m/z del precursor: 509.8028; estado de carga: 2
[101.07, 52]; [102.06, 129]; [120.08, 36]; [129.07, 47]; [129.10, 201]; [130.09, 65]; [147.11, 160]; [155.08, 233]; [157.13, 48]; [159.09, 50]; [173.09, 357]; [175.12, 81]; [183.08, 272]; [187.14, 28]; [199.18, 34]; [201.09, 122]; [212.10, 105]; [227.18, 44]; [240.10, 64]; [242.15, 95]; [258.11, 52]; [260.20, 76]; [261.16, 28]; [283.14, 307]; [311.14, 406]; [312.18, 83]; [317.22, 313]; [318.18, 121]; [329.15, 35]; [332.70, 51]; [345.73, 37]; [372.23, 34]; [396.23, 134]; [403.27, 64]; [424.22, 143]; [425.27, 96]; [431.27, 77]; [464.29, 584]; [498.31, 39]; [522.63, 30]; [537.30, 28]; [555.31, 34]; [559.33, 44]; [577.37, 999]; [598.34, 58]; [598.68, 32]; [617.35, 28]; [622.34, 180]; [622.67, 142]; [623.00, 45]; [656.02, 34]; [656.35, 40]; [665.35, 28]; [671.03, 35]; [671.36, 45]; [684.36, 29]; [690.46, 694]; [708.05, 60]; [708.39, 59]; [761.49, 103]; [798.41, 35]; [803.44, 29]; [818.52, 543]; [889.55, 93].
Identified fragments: 147.11 y1; 260.20 y2; 317.22 y3; 464.29 y4; 577.37 y5; 690.46 y6; 345.73 y6²⁺; 761.49 y7; 818.52 y8; 889.55 y9; 201.09 b2; 258.11 b3; 329.15 b4; 129.10 y1-H2O; 130.09 y1-NH3; 183.08 b2-H2O; 240.10 b3-H2O; 311.14 b4-H2O; 424.22 b5-H2O; 537.30 b6-H2O; 102.06 a1; 173.09 a2; 101.07 int AG-CO; 129.07 int AG; 199.18 int IL-CO; 227.18 int IL; 242.15 int GAI; 261.16 int LF; 318.18 int LFG; 431.27 int ILFG; 120.08 imm(F)
Putative peptide: EAGAILFGLK
Match probability: 0.99
Modified residues: none | Elemental formula: C48H79N11O13 | Monoisotopic mass: 1017.5859 Da | Explained intensity: 72% | Precursor neutral mass: 1017.591 Da

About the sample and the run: The sample under study is from Desulfofundulus sp. TPOSR. Sample conditions: strain: TPOSR (DSM 110707); genome: GCF_011393055.1; material: cells; treatment: lactate (20 mM) as electron donor; time: mid-exponential phase. For digestion, trypsin was used. Fragmentation: HCD; instrument: Orbitrap Exploris 480.